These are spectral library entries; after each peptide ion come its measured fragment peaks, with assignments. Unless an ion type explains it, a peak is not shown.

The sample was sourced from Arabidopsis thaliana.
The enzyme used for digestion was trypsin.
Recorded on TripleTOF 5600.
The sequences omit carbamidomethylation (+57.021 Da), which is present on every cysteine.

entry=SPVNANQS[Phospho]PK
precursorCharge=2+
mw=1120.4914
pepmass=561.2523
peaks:
157.097 (49) [a2] 185.090 (46) [b2] 244.166 (56) [y2] 266.149 (32) [b3-H2O] 284.158 (28) [b3] 398.207 (25) [b4] 411.156 (21) [y3] 512.266 (39) [precursor-H3PO4^2+]
517.737 (28) [y9^2+] 522.189 (18) [y4-NH3] 555.292 (14) [y5-H3PO4] 626.322 (39) [y6-H3PO4] 653.256 (25) [y5] 724.300 (25) [y6] 740.369 (100) [y7-H3PO4] 820.327 (11) [y7-H2O]
821.328 (21) [y7-NH3] 838.344 (97) [y7] 839.447 (35) [y8-H3PO4] 920.384 (14) [y8-NH3] 937.424 (60) [y8]
Confidence in the match: 0.99

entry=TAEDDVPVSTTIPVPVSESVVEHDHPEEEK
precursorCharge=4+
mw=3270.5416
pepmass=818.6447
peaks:
173.092 (2) [b2] 276.156 (3) [y2] 284.162 (4) [int. PVS] 302.138 (3) [b3] 514.188 (2) [b5-H2O] 532.183 (4) [b5] 631.265 (34) [b6] 728.299 (4) [b7]
768.352 (11) [y6] 827.378 (9) [b8] 881.097 (2) [b25^3+] 883.388 (5) [y7] 914.908 (3) [y16-H2O^2+] 915.422 (4) [y16-NH3^2+] 923.921 (25) [y16^2+] 1012.976 (1) [y18-H2O^2+]
1020.439 (9) [y8] 1098.489 (14) [b11-H2O] 1116.498 (6) [b11] 1131.472 (2) [y9-H2O] 1211.584 (21) [b12-H2O] 1248.544 (3) [y10] 1347.596 (3) [y11] 1434.656 (2) [y12]
1563.713 (1) [y13] 1650.715 (4) [y14] 1846.822 (3) [y16] 2042.971 (100) [y18]
Confidence in the match: 0.99

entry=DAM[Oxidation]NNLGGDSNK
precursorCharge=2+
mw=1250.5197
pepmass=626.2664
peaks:
129.104 (20) [y1-H2O] 130.085 (7) [y1-NH3] 147.116 (9) [y1] 159.078 (15) [a2] 187.070 (9) [b2] 261.154 (14) [y2] 262.086 (12) [int. M[Oxidation]N] 270.107 (14) [b3-CH4SO]
316.096 (9) [b3-H2O] 334.110 (22) [b3] 348.187 (23) [y3] 376.125 (10) [int. M[Oxidation]NN] 448.153 (10) [b4] 463.215 (12) [y4] 520.236 (33) [y5] 533.238 (22) [y10^2+]
545.166 (10) [b5-NH3] 559.242 (12) [y6-H2O] 560.234 (14) [y6-NH3] 562.189 (12) [b5] 577.255 (100) [y6] 617.756 (7) [precursor-NH3^2+] 657.272 (7) [b6-H2O] 658.245 (15) [b6-NH3]
672.330 (11) [y7-H2O] 675.273 (26) [b6] 690.341 (50) [y7] 787.351 (5) [y8-NH3] 804.384 (38) [y8] 901.391 (15) [y9-NH3] 918.428 (63) [y9] 1048.445 (4) [y10-NH3]
1065.473 (14) [y10] 1087.417 (7) [b11-H2O]
Confidence in the match: 0.99